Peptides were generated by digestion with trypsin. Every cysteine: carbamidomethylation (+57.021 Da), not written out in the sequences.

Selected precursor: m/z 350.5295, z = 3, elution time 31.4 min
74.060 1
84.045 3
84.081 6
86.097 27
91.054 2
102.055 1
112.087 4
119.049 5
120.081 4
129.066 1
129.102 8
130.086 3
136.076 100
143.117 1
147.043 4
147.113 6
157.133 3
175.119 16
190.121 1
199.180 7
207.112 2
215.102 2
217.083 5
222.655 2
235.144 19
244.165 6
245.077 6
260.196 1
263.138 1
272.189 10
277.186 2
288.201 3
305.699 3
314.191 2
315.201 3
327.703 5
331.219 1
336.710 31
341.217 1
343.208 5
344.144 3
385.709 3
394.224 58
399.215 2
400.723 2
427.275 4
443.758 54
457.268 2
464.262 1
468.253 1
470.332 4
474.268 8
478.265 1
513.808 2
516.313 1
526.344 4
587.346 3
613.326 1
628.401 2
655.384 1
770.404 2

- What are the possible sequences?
  YVDEVIRR, 99%

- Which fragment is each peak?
  E-H2O immonium (84.045); L/I immonium (86.097); E immonium (102.055); R-NH3 immonium (112.087); Y immonium (136.076); y1 (175.119); internal-VD (215.102); internal-DE-CO (217.083); y3²⁺ (222.655); a2 (235.144); internal-DE (245.077); b2 (263.138); y4²⁺ (272.189); y2-NH3 (314.191); y5-H2O²⁺ (327.703); y2 (331.219); y5²⁺ (336.710); internal-VDE (344.144); y6-NH3²⁺ (385.709); y6²⁺ (394.224); y3-NH3 (427.275); y7²⁺ (443.758); y4-NH3 (526.344); y5-NH3 (655.384)

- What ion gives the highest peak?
  The peak at m/z 136.076 belongs to Y immonium, i.e. the immonium ion of tyrosine.

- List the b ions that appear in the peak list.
  b2.

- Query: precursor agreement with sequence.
  Calc. m/z 350.5295, error +0.1 ppm.